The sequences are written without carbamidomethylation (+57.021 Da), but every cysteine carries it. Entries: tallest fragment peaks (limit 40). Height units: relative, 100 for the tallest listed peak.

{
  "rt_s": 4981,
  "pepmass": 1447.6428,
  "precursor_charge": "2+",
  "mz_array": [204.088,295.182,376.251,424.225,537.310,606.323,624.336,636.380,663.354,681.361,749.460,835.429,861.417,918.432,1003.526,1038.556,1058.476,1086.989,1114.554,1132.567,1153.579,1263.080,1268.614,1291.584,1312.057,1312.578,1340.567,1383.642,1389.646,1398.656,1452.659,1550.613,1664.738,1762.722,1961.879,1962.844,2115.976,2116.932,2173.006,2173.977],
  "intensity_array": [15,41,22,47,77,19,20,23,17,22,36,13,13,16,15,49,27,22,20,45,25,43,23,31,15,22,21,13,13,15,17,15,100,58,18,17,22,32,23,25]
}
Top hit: LTGPPSAGPGPAEPDS(ph)DDDSSDLVIENR(+6) - 99%
Formula: C110[13C]6H183N32O52P; Bonds covered: 17 of 27; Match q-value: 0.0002; Protein match: Partitioning defective 6 homolog alpha (PARD6A, Q9NPB6); Neutral mass: 2893.271 Da
Assignments:
* 295.182 = y2+
* 424.225 = y3+
* 537.310 = y4+
* 606.323 = b7-H2O+
* 624.336 = b7+
* 636.380 = y5+
* 663.354 = b8-H2O+
* 681.361 = b8+
* 749.460 = y6+
* 835.429 = b10+
* 1003.526 = b12+
* 1038.556 = y9+
* 1058.476 = y20-H3PO4++
* 1086.989 = y21-H3PO4++
* 1114.554 = b13-H2O+
* 1132.567 = b13+
* 1153.579 = y10+
* 1263.080 = y25-H3PO4++
* 1268.614 = y11+
* 1291.584 = y26-H3PO4++
* 1312.057 = y25++
* 1340.567 = y26++
* 1383.642 = y12+
* 1398.656 = p-H3PO4++
* 1452.659 = y13-H3PO4+
* 1550.613 = y13+
* 1664.738 = y15-H3PO4+
* 1762.722 = y15+
* 1961.879 = y18-H3PO4+
* 2115.976 = y20-H3PO4+

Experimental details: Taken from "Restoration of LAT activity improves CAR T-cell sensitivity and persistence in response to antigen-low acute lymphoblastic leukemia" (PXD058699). The analysed material came from Homo sapiens. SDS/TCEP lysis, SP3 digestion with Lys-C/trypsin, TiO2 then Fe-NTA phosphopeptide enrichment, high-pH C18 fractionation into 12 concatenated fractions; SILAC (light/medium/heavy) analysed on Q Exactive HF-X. Proteolytic enzyme: trypsin. Mass spectrometer: Q Exactive HF-X. Fragmentation method: HCD.